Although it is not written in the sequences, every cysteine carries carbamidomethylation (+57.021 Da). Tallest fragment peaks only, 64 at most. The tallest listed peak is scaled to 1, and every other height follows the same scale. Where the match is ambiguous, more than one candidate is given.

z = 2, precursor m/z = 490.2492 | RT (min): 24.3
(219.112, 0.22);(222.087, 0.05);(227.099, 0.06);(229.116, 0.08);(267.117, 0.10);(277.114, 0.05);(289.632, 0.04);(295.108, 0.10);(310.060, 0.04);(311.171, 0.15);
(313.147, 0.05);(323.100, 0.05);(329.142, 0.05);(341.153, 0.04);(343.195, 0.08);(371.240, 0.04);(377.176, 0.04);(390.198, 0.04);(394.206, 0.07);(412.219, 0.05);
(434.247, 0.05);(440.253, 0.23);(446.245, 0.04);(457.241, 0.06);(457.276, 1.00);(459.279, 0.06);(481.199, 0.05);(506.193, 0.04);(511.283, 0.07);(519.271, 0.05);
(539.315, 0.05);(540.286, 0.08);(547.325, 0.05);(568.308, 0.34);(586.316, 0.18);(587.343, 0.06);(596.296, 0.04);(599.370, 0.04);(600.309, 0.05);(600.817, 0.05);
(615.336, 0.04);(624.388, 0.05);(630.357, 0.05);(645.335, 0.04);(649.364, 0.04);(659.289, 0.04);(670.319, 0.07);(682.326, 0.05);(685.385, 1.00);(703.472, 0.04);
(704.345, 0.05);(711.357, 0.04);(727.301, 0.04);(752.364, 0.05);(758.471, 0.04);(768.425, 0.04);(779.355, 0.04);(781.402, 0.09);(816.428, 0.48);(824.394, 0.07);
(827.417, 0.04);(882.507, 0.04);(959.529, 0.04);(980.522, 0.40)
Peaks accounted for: y4 (457.276) | y5 (586.316) | y6 (685.385) | y6²⁺ (343.195) | y7 (816.428) | b2 (295.108) | y4-NH3 (440.253) | y5-H2O (568.308) | a2 (267.117) | int(VE) (229.116) | int(PNV) (311.171)
Top candidate: YMVEPNVK
P(correct): 99%
Lower-ranked matches: none found
Formula: C44H70N10O13S
Organism: Caulobacter vibrioides

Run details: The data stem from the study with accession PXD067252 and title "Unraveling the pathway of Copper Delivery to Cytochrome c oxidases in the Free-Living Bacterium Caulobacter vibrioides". The analysed material came from Caulobacter vibrioides NA1000. Sample conditions: strain: NA1000; material: whole cells. The digestion used trypsin. Measurements were performed with timsTOF Pro as the instrument.